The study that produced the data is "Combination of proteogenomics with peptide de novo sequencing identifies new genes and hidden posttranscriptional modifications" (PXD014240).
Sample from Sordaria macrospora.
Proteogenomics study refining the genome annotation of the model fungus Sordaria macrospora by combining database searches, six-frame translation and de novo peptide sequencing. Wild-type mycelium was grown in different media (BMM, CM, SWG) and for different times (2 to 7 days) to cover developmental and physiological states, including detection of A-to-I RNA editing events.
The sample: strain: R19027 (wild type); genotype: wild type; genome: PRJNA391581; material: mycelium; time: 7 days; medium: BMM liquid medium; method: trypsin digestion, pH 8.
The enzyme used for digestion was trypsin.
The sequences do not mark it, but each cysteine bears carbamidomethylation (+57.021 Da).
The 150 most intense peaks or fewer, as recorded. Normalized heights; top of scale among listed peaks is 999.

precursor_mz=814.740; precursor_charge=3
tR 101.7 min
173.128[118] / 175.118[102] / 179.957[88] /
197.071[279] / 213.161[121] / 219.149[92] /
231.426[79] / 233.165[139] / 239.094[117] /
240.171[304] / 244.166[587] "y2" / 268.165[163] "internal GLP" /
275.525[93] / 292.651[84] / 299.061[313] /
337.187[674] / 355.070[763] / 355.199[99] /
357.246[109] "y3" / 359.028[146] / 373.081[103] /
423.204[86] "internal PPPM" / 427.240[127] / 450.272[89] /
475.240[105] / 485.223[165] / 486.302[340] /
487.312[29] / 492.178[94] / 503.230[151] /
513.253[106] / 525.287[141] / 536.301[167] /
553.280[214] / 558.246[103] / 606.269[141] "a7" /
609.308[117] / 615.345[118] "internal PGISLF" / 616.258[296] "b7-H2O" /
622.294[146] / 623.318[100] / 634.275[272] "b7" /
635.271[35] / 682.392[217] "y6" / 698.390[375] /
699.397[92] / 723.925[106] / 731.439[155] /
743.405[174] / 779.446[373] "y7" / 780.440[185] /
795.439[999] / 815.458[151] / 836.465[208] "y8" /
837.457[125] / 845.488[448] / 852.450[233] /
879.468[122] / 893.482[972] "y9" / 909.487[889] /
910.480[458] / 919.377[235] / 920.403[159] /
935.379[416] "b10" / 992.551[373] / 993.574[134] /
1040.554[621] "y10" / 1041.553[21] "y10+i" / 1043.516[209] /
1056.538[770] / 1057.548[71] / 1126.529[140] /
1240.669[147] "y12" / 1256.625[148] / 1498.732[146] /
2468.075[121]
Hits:
- MSGGMGLPGM(ox)PGISLFGGPPPMLPK: probable, 90%
Modified residues: oxidation on M10; Molecular formula: C109H176N26O29S4; Calculated mass: 2441.1979 Da; Bonds covered: 10 of 24; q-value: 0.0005; Protein: SH3 domain-containing protein (SMACR_07376, A0A8S8ZRZ9); Protein positions: 456-480; Species: Sordaria macrospora; Residues whose order the peaks leave open: M1-L7, P8-M10, P11-I13, S14-L15, P20-M22, P24-K25